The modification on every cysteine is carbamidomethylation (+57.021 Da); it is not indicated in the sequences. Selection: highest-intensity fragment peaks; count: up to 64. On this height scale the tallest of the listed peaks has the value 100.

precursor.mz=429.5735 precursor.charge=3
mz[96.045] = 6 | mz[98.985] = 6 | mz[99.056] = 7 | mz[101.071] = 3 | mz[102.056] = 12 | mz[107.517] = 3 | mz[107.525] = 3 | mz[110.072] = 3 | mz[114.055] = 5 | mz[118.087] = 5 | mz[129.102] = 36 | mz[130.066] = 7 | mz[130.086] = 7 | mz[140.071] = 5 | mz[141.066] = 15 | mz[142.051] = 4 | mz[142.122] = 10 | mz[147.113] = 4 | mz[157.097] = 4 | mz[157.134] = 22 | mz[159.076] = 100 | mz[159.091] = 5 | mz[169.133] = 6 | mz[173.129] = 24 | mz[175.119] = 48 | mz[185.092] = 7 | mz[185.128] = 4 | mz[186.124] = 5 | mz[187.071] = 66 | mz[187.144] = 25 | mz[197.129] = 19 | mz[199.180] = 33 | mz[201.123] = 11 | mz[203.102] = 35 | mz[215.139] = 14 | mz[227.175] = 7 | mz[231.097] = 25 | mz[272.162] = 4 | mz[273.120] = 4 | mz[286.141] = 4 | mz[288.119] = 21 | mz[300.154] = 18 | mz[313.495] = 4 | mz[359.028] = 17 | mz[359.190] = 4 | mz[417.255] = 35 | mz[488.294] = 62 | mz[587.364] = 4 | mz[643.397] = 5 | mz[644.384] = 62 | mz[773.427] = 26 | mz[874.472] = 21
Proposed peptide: DALLTEGVAGGKR (0.99)
Elemental formula: C54H95N17O19 | Calculated monoisotopic mass: 1285.6990 Da | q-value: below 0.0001 | Precursor neutral mass: 1285.699 Da | Residues whose order the peaks leave open: D1-A2, G10-K12
Annotated peaks:
mz[96.045] = 6 ? | mz[98.985] = 6 ? | mz[99.056] = 7 ? | mz[101.071] = 3 ? | mz[102.056] = 12 E immonium | mz[107.517] = 3 ? | mz[107.525] = 3 ? | mz[110.072] = 3 ? | mz[114.055] = 5 ? | mz[118.087] = 5 ? | mz[129.102] = 36 internal-GV-CO | mz[130.066] = 7 ? | mz[130.086] = 7 ? | mz[140.071] = 5 ? | mz[141.066] = 15 ? | mz[142.051] = 4 ? | mz[142.122] = 10 ? | mz[147.113] = 4 ? | mz[157.097] = 4 internal-GV | mz[157.134] = 22 internal-AL-CO | mz[159.076] = 100 a2 | mz[159.091] = 5 ? | mz[169.133] = 6 ? | mz[173.129] = 24 ? | mz[175.119] = 48 y1 | mz[185.092] = 7 ? | mz[185.128] = 4 internal-AL | mz[186.124] = 5 internal-GK | mz[187.071] = 66 b2 | mz[187.144] = 25 internal-LT-CO | mz[197.129] = 19 internal-LT-H2O | mz[199.180] = 33 internal-LL-CO | mz[201.123] = 11 ? | mz[203.102] = 35 internal-TE-CO | mz[215.139] = 14 internal-LT | mz[227.175] = 7 internal-LL | mz[231.097] = 25 internal-TE | mz[272.162] = 4 a3 | mz[273.120] = 4 ? | mz[286.141] = 4 internal-EGV | mz[288.119] = 21 internal-TEG | mz[300.154] = 18 b3 | mz[313.495] = 4 ? | mz[359.028] = 17 ? | mz[359.190] = 4 ? | mz[417.255] = 35 y4 | mz[488.294] = 62 y5 | mz[587.364] = 4 y6 | mz[643.397] = 5 ? | mz[644.384] = 62 y7 | mz[773.427] = 26 y8 | mz[874.472] = 21 y9

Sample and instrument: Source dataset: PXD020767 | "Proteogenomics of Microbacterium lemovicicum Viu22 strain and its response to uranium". Organism of origin: Microbacterium sp. LEw-1055. Conditions of this sample: strain: Viu22. Proteolysis: trypsin. The data come from Q Exactive HF.